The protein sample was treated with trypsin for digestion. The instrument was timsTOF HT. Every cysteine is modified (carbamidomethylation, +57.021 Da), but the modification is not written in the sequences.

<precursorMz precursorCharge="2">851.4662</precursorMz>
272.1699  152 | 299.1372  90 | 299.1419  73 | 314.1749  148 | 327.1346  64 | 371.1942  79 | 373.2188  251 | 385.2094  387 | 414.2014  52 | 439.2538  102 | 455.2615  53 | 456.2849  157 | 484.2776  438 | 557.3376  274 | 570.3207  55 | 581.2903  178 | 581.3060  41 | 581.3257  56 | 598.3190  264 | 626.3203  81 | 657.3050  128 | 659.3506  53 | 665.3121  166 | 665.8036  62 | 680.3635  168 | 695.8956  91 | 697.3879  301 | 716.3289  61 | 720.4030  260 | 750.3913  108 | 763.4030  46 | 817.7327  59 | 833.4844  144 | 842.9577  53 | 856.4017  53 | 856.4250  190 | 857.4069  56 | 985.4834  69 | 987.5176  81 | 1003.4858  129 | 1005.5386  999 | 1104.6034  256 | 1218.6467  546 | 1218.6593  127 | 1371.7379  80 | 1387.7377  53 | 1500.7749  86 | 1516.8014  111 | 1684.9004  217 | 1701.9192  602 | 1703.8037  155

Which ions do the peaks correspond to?
| m/z | ion |
|---|---|
| 272.1699 | y2 |
| 373.2188 | y3 |
| 557.3376 | y5 |
| 720.4030 | y6 |
| 833.4844 | y7 |
| 1005.5386 | y9 |
| 1104.6034 | y10 |
| 1218.6467 | y11 |
| 659.3506 | y12(2+) |
| 314.1749 | b3 |
| 385.2094 | b4 |
| 484.2776 | b5 |
| 598.3190 | b6 |
| 697.3879 | b7 |
| 987.5176 | y9-H2O |
| 1371.7379 | y13-NH3 |
| 1500.7749 | y14-NH3 |
| 750.3913 | y14-H2O(2+) |
| 581.2903 | b6-NH3 |
| 680.3635 | b7-NH3 |
| 456.2849 | a5 |
| 570.3207 | a6 |
| 842.9577 | parent-NH3(2+) |
| 1701.9192 | parent |

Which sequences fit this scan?
  ALEAVNVN[+0.9840]GLYALTPR, probable, 95%

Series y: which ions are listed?
y2, y3, y5, y6, y7, y9, y10, y11 and y12.

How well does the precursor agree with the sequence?
The m/z should be 851.4621 in theory, so the error is +4.8 ppm.

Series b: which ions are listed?
b3, b4, b5, b6 and b7.

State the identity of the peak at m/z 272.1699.
The peak at m/z 272.1699 comes from y2, that is, the last 2 residues (PR), charge 1+.